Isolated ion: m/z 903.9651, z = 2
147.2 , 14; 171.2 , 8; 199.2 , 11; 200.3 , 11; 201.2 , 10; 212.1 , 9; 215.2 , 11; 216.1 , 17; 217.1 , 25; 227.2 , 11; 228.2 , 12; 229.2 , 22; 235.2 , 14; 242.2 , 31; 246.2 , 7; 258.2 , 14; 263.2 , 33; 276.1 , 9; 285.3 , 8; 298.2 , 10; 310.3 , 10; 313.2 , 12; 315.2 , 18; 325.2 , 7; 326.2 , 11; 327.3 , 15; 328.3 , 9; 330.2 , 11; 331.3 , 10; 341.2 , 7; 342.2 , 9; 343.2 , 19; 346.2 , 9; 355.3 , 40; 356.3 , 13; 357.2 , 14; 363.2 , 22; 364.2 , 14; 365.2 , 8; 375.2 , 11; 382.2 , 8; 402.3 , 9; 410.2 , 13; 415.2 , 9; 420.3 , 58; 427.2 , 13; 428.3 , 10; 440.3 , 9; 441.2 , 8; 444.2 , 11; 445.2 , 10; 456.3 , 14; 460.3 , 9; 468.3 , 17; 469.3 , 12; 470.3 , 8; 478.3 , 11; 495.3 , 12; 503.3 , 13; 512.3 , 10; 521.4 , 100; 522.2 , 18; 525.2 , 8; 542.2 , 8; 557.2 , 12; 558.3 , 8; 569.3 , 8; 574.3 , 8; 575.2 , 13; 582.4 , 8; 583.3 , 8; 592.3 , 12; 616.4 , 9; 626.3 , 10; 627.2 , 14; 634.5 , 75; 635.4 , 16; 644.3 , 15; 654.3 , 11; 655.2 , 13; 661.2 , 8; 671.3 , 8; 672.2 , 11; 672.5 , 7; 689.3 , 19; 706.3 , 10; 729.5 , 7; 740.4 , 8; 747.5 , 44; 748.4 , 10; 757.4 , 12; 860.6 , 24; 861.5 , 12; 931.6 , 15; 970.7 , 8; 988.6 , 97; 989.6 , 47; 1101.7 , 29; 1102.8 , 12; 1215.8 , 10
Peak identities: 147.2 -> y1 | 235.2 -> a2 | 246.2 -> b2-NH3 | 258.2 -> y2-H2O | 263.2 -> b2 | 276.1 -> y2 | 346.2 -> b3-H2O or y3-NH3 | 363.2 -> y3 | 364.2 -> b3 | 402.3 -> y4-H2O | 420.3 -> y4 | 460.3 -> b4-H2O | 478.3 -> b4 | 503.3 -> y5-H2O | 521.4 -> y5 | 522.2 -> y5+i | 574.3 -> b5-H2O | 575.2 -> b5-NH3 | 592.3 -> b5 | 634.5 -> y6 | 635.4 -> y6+i | 689.3 -> b6-NH3 | 706.3 -> b6 | 729.5 -> y7-H2O | 747.5 -> y7 | 748.4 -> y7+i | 860.6 -> y8 | 861.5 -> y8+i | 931.6 -> y9 | 970.7 -> y10-H2O | 988.6 -> y10 | 989.6 -> y10+i | 1101.7 -> y11 | 1102.8 -> y11+i | 1215.8 -> y12
Potential peptides:
1) FDTNNNIGAIIITGSEK - 0.99
Calculated mass: 1805.9159 Da
Share of listed intensity explained: 52%
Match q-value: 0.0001
Organism: Apis mellifera
Observed mass: 1805.916 Da

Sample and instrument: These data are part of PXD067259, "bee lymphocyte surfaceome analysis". The biological material was derived from Apis mellifera. The sample: material: hemocytes; extract: cell-surface tryptic shaving peptides. Proteins were digested with trypsin. Instrument: Orbitrap Exploris 240 (fragmentation by HCD). Fragments were measured at unit resolution, so match them within 0.5 m/z.